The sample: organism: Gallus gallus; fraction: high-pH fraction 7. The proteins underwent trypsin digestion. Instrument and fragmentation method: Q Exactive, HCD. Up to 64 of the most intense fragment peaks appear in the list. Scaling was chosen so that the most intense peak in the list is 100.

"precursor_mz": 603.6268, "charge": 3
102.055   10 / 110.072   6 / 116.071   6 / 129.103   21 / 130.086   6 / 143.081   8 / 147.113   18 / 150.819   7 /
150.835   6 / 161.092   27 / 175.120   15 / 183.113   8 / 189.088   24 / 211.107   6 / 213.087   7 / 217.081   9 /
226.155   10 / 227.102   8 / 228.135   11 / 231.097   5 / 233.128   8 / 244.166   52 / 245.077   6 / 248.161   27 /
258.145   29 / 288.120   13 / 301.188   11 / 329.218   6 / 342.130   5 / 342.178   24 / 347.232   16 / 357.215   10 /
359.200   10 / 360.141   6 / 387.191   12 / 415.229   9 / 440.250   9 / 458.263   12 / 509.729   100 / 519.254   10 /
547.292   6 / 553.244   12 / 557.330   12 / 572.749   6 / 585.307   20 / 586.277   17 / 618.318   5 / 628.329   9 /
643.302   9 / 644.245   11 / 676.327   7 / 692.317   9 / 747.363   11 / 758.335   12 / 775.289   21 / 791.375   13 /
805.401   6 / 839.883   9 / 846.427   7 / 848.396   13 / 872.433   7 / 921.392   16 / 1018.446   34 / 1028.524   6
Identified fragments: 102.055 = immonium E | 110.072 = immonium H | 129.103 = y1-H2O | 130.086 = y1-NH3 | 147.113 = y1 | 211.107 = b2-NH3 | 228.135 = b2 | 258.145 = y2-H2O | 301.188 = a3 | 553.244 = b11-H2O(2+) | 557.330 = y5 | 676.327 = y13(2+) | 791.375 = y15(2+) | 839.883 = y16-NH3(2+) | 848.396 = y16(2+) | 872.433 = y8 | 1028.524 = y10
Proposed sequence: LNTEGEHGVGEEPLAEK
Match probability: 90%
Other contenders: -
Mods: none
Molecular formula: C76H121N21O30
Calculated monoisotopic mass: 1807.8588 Da
Precursor error: -0.1 ppm
Intensity explained: 23%
Protein match: U5 small nuclear ribonucleoprotein TSSC4 (RCJMB04_16b6, Q5ZJS5)
Residues: 297-313
Taxon: Gallus gallus
Measured neutral mass: 1807.859 Da
Residues the ladder does not order: T3-E4, G5-H7, G8-V9, G10-E12, P13-E16